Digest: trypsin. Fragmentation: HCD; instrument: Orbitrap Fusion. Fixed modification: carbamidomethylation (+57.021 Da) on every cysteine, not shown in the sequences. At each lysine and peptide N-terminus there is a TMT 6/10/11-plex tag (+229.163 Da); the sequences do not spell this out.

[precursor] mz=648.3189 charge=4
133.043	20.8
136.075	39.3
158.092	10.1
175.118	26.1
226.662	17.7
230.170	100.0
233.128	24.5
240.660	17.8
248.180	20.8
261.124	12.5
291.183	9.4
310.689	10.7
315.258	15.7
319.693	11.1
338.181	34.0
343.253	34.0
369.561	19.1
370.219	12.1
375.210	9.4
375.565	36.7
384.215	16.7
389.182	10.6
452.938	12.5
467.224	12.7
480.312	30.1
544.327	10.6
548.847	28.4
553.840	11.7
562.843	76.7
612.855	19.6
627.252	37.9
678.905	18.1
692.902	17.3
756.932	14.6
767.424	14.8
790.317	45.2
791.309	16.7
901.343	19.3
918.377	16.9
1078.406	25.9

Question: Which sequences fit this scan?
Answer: IHTGEKPYQCQYCEYR
Chance of being right: 99%

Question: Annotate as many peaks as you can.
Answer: [(230.17, "cleaved tag"), (562.84, "b(6) 2+"), (790.32, "y(5)"), (136.08, "immonium Y"), (627.25, "y(4)"), (375.57, "b(6) 3+"), (343.25, "b(1)"), (338.18, "y(2)"), (480.31, "b(2)"), (175.12, "y(1)"), (1078.41, "y(7)"), (233.13, "internal-PY-CO"), (133.04, "immonium C(cam)"), (901.34, "y(6)-NH3"), (240.66, "b(2) 2+"), (692.90, "b(8) 2+"), (918.38, "y(6)"), (384.22, "b(5) 2+"), (315.26, "a(1)"), (767.42, "b(5)"), (756.93, "b(9) 2+"), (467.22, "y(3)"), (261.12, "internal-PY"), (553.84, "b(6)-H2O 2+"), (319.69, "b(4) 2+"), (310.69, "b(4)-H2O 2+"), (544.33, "internal-GEK"), (389.18, "internal-PYQ"), (158.09, "y(1)-NH3"), (375.21, "b(5)-H2O 2+"), (291.18, "b(3) 2+")]

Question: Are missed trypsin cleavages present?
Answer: Zero missed sites.

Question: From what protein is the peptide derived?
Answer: Zinc finger Y-chromosomal protein (ZFY, P08048), residues 565 to 580 (not unique: other genes encoding it, 1).

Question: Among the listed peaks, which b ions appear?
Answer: b1, b2, b3, b4, b5, b6, b8 and b9.